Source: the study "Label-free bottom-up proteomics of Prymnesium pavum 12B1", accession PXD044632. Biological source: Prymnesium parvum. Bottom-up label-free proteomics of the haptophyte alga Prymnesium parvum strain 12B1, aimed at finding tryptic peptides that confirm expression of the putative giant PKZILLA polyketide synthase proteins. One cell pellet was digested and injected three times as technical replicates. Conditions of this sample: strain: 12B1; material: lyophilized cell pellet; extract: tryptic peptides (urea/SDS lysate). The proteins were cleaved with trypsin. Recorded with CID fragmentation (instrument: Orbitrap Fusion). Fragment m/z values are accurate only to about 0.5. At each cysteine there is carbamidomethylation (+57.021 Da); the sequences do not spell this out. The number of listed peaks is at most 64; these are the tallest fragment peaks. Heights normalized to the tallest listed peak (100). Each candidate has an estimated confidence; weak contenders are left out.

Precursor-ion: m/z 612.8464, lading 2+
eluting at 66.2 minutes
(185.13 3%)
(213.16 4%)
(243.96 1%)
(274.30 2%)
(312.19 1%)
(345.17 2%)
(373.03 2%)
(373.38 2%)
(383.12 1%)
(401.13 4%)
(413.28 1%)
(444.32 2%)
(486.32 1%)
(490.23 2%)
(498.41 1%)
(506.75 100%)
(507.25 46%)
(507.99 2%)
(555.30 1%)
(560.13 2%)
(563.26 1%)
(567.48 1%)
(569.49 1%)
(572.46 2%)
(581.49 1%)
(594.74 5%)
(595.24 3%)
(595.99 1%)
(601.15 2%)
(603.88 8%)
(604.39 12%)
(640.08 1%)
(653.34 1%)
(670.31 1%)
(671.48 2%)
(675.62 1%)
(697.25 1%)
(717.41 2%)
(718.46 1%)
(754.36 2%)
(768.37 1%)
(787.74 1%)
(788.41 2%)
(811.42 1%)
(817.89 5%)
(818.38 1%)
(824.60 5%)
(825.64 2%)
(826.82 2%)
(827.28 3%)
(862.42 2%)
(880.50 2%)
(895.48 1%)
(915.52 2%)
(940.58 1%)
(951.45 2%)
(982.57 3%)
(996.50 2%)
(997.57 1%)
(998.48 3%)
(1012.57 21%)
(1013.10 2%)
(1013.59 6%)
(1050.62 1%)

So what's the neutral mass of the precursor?
Multiplying (m/z − 1.00728) by 2 gives a neutral mass of 1223.678 Da.

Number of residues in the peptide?
11 amino acid residues.

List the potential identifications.
VIPDEVQVAVR
Assignment confidence: secure, 99%
Close rivals: none close

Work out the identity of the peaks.
a2 at 185.13, b2 at 213.16, y2 at 274.30, y3 at 345.17, y4 at 444.32, y9++ at 506.75, y5 at 572.46, precursor-H2O++ at 603.88, y6 at 671.48, y8 at 915.52, b9 at 951.45, y9 at 1012.57

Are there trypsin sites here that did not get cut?
None.